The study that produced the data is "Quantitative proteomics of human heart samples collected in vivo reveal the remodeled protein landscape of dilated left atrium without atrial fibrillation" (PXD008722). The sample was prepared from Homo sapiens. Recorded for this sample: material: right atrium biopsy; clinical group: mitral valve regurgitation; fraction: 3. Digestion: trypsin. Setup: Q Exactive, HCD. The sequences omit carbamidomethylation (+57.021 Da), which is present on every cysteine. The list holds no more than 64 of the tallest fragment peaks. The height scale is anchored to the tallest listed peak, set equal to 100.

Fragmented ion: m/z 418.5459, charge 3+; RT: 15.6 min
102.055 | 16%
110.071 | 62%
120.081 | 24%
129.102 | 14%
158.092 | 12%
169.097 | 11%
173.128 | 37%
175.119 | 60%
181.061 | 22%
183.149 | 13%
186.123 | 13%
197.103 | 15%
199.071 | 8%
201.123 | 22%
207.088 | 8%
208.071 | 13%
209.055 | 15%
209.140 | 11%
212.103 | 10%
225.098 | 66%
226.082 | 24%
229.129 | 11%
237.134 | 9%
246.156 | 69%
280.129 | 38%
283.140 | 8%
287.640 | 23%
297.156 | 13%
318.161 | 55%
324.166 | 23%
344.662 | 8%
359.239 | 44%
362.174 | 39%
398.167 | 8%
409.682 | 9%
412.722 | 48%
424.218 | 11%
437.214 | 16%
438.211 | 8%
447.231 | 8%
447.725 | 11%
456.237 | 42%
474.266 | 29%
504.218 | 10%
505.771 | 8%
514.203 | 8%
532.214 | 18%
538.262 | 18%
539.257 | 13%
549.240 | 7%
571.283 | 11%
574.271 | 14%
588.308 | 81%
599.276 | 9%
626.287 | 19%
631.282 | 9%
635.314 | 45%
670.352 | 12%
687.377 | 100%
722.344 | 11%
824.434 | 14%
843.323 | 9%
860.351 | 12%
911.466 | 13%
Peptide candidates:
1. ENVSHVNDLAR	0.99
Modifications: none | Elemental formula: C51H84N18O19 | Matched intensity: 57% | Bonds covered: 9 of 10 | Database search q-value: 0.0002 | Source protein: Dystrophin (DMD, P11532) | Observed mass: 1252.616 Da | Residues whose order the peaks leave open: E1-N2
Identified fragments:
  102.06 a1
  110.07 Imm-H
  158.09 y1-NH3
  175.12 y1
  197.10 internal SH-CO
  207.09 internal SH-H2O
  209.14 internal HV-CO
  225.10 internal SH
  226.08 b2-H2O
  229.13 y2-NH3
  237.13 internal HV
  246.16 y2
  324.17 internal VSH
  359.24 y3
  412.72 y7++
  438.21 internal NVSH
  447.23 y8-H2O++
  447.73 y8-NH3++
  456.24 y8++
  474.27 y4
  505.77 y9++
  549.24 b5-H2O
  571.28 y5-NH3
  588.31 y5
  670.35 y6-NH3
  687.38 y6
  824.43 y7
  911.47 y8